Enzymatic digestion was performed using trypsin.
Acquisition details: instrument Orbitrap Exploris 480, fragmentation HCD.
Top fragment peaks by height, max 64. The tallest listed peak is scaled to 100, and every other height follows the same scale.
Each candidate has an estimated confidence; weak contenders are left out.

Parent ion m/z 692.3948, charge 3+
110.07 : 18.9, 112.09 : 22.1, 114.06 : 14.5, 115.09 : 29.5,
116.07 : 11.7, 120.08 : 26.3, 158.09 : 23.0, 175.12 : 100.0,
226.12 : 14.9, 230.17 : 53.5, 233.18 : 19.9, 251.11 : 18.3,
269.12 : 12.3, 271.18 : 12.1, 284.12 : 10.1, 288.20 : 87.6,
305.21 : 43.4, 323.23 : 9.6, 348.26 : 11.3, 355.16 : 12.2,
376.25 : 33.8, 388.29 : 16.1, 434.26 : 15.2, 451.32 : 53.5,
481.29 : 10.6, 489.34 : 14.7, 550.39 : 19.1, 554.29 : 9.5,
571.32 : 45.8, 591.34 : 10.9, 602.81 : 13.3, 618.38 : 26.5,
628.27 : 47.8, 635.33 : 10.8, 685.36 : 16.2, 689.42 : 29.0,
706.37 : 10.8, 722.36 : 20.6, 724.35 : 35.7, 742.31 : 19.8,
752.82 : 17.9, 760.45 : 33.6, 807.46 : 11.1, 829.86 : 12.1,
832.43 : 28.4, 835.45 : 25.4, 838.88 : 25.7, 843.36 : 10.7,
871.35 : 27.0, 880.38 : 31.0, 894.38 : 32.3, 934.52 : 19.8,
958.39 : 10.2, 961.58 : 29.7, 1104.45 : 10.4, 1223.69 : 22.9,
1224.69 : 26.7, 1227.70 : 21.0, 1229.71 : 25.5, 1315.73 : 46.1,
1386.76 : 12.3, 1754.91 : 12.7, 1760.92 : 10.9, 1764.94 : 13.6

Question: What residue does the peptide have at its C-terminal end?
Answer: Arginine, i.e. R.

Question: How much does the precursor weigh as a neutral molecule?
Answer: Neutral mass: 2074.163 Da; formula: (m/z − 1.00728) × 3.

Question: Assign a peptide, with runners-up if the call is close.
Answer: (+304.21)-AIEAAPQEPEQK(+304.21)R
Conf.: near certain, 99%
Alternatives: nothing close

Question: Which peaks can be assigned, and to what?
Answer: {"imm. R-NH3": 112.09, "y1-NH3": 158.09, "y1": 175.12, "cleaved tag": 305.21, "a1": 348.26, "PQE internal": 355.16, "b1": 376.25, "y5^2": 481.29, "b2": 489.34, "b3": 618.38, "b4": 689.42, "b5": 760.45, "y5": 961.58, "y8": 1315.73, "y9": 1386.76}

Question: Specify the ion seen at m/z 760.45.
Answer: mz=760.45; ion=b5; description=the first 5 residues (AIEAA), charge 1+

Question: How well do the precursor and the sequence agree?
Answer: The computed m/z is 692.3962; the error is therefore -2.0 ppm.

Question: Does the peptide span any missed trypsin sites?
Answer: 1 in total, after K12.